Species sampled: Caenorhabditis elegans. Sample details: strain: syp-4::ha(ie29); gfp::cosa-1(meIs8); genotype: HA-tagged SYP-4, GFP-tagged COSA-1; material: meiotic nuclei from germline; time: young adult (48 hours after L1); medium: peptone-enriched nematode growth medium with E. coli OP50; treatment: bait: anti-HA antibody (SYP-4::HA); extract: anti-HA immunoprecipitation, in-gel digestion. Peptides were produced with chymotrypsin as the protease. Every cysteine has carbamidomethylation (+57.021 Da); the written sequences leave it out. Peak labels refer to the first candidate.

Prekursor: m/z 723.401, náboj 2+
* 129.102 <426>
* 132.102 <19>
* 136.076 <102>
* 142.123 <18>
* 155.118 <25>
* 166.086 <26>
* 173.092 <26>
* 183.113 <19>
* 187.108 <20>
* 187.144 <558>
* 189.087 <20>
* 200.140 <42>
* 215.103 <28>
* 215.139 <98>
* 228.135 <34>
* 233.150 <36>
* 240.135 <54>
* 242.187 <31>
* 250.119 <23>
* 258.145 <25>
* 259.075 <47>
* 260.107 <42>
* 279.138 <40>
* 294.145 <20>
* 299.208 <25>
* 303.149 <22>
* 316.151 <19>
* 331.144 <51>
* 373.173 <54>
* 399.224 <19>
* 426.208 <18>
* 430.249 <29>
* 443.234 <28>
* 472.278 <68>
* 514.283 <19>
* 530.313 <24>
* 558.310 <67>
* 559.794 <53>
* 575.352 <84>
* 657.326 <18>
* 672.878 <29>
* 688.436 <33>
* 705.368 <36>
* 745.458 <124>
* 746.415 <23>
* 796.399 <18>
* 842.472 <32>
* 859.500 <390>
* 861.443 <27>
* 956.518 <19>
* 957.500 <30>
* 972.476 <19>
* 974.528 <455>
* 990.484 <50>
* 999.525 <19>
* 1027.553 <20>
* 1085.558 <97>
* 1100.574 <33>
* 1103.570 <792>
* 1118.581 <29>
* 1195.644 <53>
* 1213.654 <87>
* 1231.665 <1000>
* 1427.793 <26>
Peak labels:
mz,ion
132.10,y1
233.15,y2
575.35,y5
688.44,y6
745.46,y7
859.50,y8
430.25,y8²⁺
974.53,y9
1103.57,y10
1231.67,y11
672.88,y12²⁺
215.14,b2
472.28,b4
1027.55,b9
514.28,b9²⁺
1213.65,b11
842.47,y8-NH3
956.52,y9-H2O
957.50,y9-NH3
1085.56,y10-H2O
1195.64,b11-H2O
187.14,a2
187.11,int(VS)
189.09,int(ST)
240.14,int(KE-H2O)
242.19,int(IK)
258.15,int(KE)
373.17,int(KED)
Possible identities:
#1 TIKEDNGIRVSTL (firm)
Formula: C61H108N18O22
Calculated monoisotopic mass: 1444.7886 Da
Intensity explained: 74%
Bonds covered: 11 of 12
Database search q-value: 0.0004
Source protein: Probable 3-ketoacyl-CoA thiolase (hadb-1, P34255)
Precursor neutral mass: 1444.787 Da
Cleavage: one end was not made by the enzyme